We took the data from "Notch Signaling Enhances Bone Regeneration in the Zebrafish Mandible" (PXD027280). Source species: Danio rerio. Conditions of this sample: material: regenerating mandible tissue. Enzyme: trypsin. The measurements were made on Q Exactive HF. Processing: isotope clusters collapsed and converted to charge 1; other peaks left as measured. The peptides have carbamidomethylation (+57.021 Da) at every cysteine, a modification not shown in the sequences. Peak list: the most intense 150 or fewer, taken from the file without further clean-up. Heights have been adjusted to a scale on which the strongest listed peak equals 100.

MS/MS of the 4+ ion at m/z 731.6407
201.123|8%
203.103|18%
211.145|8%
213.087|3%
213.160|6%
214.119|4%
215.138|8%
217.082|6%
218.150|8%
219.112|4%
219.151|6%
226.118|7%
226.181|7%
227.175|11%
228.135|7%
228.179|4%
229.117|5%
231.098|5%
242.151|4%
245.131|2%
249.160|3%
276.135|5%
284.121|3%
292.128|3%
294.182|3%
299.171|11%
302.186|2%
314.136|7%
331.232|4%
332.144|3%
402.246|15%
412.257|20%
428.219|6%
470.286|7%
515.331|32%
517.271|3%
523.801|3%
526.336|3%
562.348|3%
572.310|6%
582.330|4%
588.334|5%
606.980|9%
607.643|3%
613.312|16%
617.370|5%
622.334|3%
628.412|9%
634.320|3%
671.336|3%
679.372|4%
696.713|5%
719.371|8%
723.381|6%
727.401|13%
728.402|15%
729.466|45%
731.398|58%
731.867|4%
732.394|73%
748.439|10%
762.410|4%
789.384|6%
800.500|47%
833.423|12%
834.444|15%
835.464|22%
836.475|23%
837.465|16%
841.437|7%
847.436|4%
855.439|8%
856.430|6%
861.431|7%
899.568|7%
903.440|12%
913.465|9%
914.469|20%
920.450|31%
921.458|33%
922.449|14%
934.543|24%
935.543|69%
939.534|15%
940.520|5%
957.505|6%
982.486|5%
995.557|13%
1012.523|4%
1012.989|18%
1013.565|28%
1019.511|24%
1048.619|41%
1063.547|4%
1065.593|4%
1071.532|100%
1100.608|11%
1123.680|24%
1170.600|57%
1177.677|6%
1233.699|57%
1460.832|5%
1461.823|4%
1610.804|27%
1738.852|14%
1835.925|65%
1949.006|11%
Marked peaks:
203.103: b2
292.128: int. SGF
314.136: b3-H2O
332.144: b3
402.246: y3
515.331: y4
628.412: y5
729.466: y6
800.500: y7
841.437: b24 3+
899.568: y8
995.557: y18 2+
1012.989: b19 2+
1071.532: b10
1100.608: y20 2+
1460.832: y13
1461.823: y13 isotope
Proposed peptide: TTESGFTPLHIAAHYGNINVATLLLNR
How sure: 0.90
Mods: none; Molecular formula: C131H207N37O39; Calculated mass: 2922.5352 Da; Mass error: -0.5 ppm; Backbone bonds with an ion: 12 of 26